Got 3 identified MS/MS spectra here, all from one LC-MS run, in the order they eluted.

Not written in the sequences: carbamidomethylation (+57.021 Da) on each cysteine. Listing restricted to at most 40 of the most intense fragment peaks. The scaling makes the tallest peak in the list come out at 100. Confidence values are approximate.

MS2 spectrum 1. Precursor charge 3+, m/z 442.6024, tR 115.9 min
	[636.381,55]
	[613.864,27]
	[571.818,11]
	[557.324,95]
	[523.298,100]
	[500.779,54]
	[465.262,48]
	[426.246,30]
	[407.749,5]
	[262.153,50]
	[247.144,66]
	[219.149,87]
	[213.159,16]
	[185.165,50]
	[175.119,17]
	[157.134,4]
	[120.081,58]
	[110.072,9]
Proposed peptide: VLIAN[Deamidated]RGEIALR (prob. 95%)
Labelled peaks: 175.119 = y1 | 407.749 = y7++ | 465.262 = y8++ | 500.779 = y9++ | 557.324 = y10++ | 613.864 = y11++ | 213.159 = b2 | 185.165 = a2

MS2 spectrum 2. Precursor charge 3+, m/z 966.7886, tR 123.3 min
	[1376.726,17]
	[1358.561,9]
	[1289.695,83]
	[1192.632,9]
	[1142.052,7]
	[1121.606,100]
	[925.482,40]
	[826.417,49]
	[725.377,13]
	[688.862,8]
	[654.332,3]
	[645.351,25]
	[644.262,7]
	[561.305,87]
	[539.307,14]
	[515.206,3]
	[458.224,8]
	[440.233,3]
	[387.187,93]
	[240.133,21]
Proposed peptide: VGDQDTGPNTGGMGAYSPAPVVTADVHQR at M+1 (prob. 90%)
Labelled peaks: 440.233 = y3 | 539.307 = y4 | 654.332 = y5 | 725.377 = y6 | 826.417 = y7 | 925.482 = y8 | 1121.606 = y10 | 561.305 = y10++ | 1192.632 = y11 | 1289.695 = y12 | 645.351 = y12++ | 1376.726 = y13 | 688.862 = y13++ | 515.206 = b5 | 1358.561 = b15 | 387.187 = internal VTAD

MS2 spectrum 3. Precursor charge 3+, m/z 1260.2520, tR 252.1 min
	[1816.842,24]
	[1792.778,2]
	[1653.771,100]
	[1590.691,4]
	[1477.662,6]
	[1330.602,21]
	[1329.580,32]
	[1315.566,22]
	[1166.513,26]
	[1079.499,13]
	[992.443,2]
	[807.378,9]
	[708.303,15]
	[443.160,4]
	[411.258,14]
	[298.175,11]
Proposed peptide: SPLIICADADLDKAADIAMMANFYSSGQVCTNGTR at M+2 (prob. 90%)
Labelled peaks: 708.303 = y6 | 807.378 = y7 | 992.443 = y9 | 1079.499 = y10 | 1166.513 = y11 | 1329.580 = y12 | 1590.691 = y14 | 1792.778 = y16 | 298.175 = b3 | 411.258 = b4

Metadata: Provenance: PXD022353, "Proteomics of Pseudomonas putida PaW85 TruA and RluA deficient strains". The sample was obtained from Pseudomonas putida KT2440. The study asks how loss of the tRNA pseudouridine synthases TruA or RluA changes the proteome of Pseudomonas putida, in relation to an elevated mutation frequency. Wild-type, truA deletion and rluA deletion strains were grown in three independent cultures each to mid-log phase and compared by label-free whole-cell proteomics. Experimental condition: strain: PaW85 (KT2440 isogenic); material: whole cells; genotype: truA deletion; medium: M9 glucose + casamino acids; time: mid-log phase. Proteolysis: trypsin. Measured on LTQ Orbitrap XL.